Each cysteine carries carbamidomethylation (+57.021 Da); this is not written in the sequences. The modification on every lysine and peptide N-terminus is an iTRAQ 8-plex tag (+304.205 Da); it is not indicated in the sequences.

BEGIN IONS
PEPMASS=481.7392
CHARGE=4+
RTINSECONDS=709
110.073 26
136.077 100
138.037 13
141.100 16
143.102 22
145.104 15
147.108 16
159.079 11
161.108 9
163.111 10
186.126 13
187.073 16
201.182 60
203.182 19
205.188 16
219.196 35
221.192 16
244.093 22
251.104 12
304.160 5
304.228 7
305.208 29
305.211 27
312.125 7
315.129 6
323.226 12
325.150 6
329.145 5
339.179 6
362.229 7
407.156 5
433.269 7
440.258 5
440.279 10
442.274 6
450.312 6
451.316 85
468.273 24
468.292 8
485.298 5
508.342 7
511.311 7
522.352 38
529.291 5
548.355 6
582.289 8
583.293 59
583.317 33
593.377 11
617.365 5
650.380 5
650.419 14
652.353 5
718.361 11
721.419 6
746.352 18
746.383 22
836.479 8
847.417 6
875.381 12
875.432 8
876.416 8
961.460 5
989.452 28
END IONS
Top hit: YDYENVDAGAAK (0.99)
Elemental formula: C71[13C]14H130N20[15N]2O28 | Theoretical neutral mass: 1922.9835 Da | Precursor error: -29.0 ppm | Intensity explained: 44% | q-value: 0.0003 | Protein match: phosphoglucomutase (alpha-D-glucose-1,6-bisphosphate-dependent) (Ahy_A05g022320, A0A444Z2W0) | Order not shown by the fragments: E4-N5, D7-A8
Peak assignments: Y immonium at 136.077, internal DAG at 244.093, tag ion at 305.211, internal DAGA at 315.129, internal NVD at 329.145, internal YEN at 407.156, a1 at 440.279, y1 at 451.316, b1 at 468.273, y2 at 522.352, b2 at 583.293, y3 at 593.377, y4 at 650.419, a3 at 718.361, b3 at 746.352, y6 at 836.479, b5 at 989.452

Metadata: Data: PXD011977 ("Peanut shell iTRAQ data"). The sample under study is from Arachis hypogaea. The sample: run type: fraction series; material: shell; extract: high-pH reversed-phase peptide fraction; itraq channels: mixed treatment conditions. The peptides come from proteins digested with trypsin. The mass spectrometer was TripleTOF 5600.